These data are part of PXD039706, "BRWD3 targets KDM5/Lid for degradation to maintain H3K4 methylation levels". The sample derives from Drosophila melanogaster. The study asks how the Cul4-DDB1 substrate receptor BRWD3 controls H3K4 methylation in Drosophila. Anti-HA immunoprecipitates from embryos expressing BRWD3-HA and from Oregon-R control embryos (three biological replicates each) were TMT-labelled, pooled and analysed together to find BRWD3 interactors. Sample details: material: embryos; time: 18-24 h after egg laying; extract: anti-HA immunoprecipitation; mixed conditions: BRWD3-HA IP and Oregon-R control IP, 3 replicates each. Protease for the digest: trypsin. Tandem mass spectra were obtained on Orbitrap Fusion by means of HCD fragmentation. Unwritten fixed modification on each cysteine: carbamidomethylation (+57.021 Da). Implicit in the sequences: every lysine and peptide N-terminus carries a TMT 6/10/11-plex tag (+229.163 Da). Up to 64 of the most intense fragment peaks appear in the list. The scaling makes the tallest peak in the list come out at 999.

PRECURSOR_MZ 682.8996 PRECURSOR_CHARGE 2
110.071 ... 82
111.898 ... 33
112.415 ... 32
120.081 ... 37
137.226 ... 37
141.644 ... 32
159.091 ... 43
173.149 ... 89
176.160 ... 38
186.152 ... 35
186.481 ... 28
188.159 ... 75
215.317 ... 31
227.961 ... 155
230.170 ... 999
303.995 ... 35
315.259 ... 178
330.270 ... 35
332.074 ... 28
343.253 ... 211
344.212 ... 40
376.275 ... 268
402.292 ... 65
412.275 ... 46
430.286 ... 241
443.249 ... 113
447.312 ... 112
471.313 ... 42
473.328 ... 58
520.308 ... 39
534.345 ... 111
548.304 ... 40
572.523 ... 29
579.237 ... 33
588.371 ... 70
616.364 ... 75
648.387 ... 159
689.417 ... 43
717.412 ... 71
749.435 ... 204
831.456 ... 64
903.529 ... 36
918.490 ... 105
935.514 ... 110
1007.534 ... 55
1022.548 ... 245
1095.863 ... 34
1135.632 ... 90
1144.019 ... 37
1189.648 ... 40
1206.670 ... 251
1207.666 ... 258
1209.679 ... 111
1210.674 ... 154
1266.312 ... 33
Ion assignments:
mz,ion
376.275,y1 +K
447.312,y2 +A
534.345,y3 +S
648.387,y4 +N
749.435,y5 +T
935.514,y6 +W
1022.548,y7 +S
343.253,b1 +L
430.286,b2 +S
616.364,b3 +W
717.412,b4 +T
831.456,b5 +N
918.490,b6 +S
412.275,b2-H2O
315.259,a1
402.292,a2
588.371,a3
689.417,a4
159.091,Imm-W
230.170,intact tag
Rank 1: LSWTNSAK
Chance of being right: 99%
Modified residues: only the fixed ones
Formula: C56[13C]8H103N13[15N]2O17
Precursor error: -1.4 ppm
Explained intensity: 60%
Backbone bonds with an ion: 7 of 7
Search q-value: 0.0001
Protein match: Transmembrane GTPase Marf (Marf, Q7YU24)
Location: 704-711